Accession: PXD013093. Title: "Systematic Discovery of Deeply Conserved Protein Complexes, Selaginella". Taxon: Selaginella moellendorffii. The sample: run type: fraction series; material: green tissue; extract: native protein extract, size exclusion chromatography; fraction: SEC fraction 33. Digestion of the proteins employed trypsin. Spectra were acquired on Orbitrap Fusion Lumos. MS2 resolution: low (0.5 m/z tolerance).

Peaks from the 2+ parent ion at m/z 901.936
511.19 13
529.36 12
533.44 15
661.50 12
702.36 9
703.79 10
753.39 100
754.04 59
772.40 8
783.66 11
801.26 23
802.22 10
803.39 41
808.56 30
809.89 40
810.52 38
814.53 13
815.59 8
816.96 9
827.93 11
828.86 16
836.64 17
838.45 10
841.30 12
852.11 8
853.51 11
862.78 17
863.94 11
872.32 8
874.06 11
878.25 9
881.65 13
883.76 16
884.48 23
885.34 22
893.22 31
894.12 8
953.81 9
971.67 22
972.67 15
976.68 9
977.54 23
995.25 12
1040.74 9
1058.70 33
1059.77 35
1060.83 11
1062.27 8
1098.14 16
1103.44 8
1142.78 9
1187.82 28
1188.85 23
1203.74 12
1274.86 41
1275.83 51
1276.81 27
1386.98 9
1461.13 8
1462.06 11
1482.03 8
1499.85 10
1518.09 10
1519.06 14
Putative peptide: LATGWSESYFQDLTGK
Chance of being right: 99%
Chemical formula: C82H119N19O27
Monoisotopic mass: 1801.8523 Da
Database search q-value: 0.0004
Precursor neutral mass: 1801.857 Da
Assignments: y11 1274.86, y14²⁺ 809.89, y9 1058.70, prec-H2O²⁺ 893.22, y7 808.56, y10 1187.82, b9-H2O 977.54, y10 iso1 1188.85, y8 971.67, y8 iso1 972.67, y5 533.44, b8-H2O 814.53, y6 661.50, b5 529.36, y13-H2O 1499.85, b10 1142.78, b8-H2O iso1 815.59